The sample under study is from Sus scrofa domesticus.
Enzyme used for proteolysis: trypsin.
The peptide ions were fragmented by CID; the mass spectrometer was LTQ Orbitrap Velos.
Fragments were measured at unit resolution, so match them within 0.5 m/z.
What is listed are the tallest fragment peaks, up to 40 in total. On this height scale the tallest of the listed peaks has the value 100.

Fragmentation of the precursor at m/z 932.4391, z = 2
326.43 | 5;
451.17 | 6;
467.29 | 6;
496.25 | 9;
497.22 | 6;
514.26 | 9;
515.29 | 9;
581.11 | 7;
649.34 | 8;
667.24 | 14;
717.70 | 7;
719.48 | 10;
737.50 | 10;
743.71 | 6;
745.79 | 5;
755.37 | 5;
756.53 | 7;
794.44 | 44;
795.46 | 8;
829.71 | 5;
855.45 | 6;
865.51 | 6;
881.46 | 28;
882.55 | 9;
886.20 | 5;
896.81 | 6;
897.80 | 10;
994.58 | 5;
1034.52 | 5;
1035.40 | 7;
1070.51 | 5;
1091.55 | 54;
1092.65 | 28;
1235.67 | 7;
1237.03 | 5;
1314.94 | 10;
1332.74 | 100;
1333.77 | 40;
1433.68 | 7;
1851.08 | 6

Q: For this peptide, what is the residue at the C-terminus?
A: R, arginine.

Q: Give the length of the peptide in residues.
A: Number of residues: 18.

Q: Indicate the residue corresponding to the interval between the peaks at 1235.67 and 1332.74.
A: For a gap of 97.07, the match is proline (P), with residue mass 97.05.

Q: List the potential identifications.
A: ANSASTPGSPLSPTEYER - very high

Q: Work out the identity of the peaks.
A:
  467.29 y3
  514.26 b6-H2O
  515.29 b6-NH3
  667.24 y12^2
  755.37 b9-H2O
  794.44 y6
  795.46 y6 iso1
  881.46 y7
  882.55 y7 iso1
  994.58 y8
  1070.51 b12
  1091.55 y9
  1092.65 y9 iso1
  1235.67 y11
  1332.74 y12
  1333.77 y12 iso1
  1433.68 y13

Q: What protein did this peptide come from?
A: Acrosin-binding protein (ACRBP, Q29016), residues 28 to 45 (not unique: other genes encoding it, 1).

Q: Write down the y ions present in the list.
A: y3, y6, y7, y8, y9, y11, y12 and y13.

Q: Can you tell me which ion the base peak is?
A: The signal at m/z 1332.74 is annotated y12: the last 12 residues (PGSPLSPTEYER), charge 1+.